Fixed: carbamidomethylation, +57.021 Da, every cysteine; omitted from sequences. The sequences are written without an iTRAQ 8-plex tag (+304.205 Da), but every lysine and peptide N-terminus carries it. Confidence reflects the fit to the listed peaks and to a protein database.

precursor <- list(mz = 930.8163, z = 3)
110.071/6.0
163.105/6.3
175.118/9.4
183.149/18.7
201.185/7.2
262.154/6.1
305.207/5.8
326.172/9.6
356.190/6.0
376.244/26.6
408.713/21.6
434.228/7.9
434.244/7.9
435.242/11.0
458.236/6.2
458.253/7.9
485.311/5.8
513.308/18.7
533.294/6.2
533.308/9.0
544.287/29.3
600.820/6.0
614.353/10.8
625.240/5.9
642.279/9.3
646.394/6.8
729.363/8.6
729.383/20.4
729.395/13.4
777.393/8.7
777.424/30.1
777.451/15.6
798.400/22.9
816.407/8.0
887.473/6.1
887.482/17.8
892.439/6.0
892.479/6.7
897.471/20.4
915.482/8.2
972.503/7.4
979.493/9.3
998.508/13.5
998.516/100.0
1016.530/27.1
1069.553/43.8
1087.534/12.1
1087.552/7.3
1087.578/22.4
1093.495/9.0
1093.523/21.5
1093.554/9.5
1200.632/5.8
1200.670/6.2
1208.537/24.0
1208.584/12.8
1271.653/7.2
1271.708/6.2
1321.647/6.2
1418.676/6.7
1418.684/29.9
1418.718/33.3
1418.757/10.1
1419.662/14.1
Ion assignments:
immonium H 110.071
y1 175.118
y2 262.154
internal-PID 326.172
b4-H2O++ 356.190
b1 376.244
b5++ 408.713
y4 434.228
b6++ 458.253
a2 485.311
b2 513.308
y5 533.308
b8++ 544.287
b9++ 600.820
b3 614.353
y6 646.394
b4 729.383
y7 777.424
b5-H2O 798.400
b5 816.407
a6 887.482
y8 892.439
b6-H2O 897.471
b6 915.482
y9 979.493
b17-H2O++ 998.508
b7-H2O 998.516
b7 1016.530
b8-H2O 1069.553
b8 1087.578
y10 1093.523
b9 1200.670
y11 1208.537
b10 1271.708
y12 1321.647
y13 1418.684
Best match: AHTDSVTAIATPIDNSDMIVTASR (0.99)
Modifications: only the fixed ones | Calculated monoisotopic mass: 2789.4172 Da | Error: +3.5 ppm | Share of listed intensity explained: 69% | Cleavages seen: 22 of 23 | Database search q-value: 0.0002 | From protein: Uncharacterized protein (Ahy_B05g075272, A0A444Z0X7) | Precursor neutral mass: 2789.427 Da

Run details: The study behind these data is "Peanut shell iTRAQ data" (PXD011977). The sample was sourced from Arachis hypogaea. Proteins were subjected to digestion with trypsin. Spectra were acquired on TripleTOF 5600.